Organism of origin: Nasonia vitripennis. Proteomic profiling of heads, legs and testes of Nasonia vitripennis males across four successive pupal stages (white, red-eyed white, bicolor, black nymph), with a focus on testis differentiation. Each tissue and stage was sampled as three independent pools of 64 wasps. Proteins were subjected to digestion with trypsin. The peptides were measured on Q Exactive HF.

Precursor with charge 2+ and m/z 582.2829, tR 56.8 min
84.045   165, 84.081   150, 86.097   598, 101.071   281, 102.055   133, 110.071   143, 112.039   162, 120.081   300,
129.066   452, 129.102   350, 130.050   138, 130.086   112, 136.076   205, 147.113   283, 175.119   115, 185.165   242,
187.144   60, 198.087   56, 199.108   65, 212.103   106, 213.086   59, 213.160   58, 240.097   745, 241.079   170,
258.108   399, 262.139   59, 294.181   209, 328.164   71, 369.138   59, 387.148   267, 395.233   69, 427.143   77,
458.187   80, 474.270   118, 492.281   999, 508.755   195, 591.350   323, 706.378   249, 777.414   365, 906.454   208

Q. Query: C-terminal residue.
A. Residue: lysine (K).

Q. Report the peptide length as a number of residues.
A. It has 10 residues.

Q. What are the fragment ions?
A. 147.113 -> y1; 294.181 -> y2; 395.233 -> y3; 492.281 -> y4; 591.350 -> y5; 706.378 -> y6; 777.414 -> y7; 906.454 -> y8; 130.050 -> b1; 258.108 -> b2; 387.148 -> b3; 458.187 -> b4; 129.102 -> y1-H2O; 130.086 -> y1-NH3; 474.270 -> y4-H2O; 508.755 -> y9-H2O^2; 240.097 -> b2-H2O; 241.079 -> b2-NH3; 369.138 -> b3-H2O; 102.055 -> a1; 199.108 -> int. PT; 84.045 -> imm(E-H2O); 84.081 -> imm(K-NH3); 101.071 -> imm(Q); 120.081 -> imm(F)

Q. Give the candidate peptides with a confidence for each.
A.
  (+42.01)-SQEADVPTFK (99%)